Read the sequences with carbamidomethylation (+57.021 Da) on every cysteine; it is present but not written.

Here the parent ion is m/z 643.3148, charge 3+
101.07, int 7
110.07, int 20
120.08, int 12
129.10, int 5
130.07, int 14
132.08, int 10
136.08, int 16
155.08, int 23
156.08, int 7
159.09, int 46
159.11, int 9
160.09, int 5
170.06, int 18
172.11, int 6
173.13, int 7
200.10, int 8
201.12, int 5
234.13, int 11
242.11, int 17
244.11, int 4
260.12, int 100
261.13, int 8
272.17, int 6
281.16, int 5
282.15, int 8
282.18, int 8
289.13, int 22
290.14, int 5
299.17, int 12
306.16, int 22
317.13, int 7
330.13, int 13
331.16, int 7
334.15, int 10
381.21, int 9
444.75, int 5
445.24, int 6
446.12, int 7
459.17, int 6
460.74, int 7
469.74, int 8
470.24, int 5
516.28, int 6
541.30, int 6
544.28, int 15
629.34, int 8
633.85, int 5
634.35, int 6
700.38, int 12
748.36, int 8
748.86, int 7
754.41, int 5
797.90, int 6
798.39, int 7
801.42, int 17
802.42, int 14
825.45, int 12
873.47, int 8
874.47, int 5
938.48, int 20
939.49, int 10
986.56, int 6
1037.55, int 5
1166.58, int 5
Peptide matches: unassigned

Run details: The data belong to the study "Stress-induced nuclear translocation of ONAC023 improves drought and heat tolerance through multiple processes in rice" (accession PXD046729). Sample source (organism): Oryza sativa. Recorded for this sample: strain: Zhonghua 11 (japonica); material: seedlings; extract: anti-FLAG immunoprecipitation, in-gel trypsin digest. MS used: LTQ Orbitrap Velos. Fragment m/z values are accurate only to about 0.5.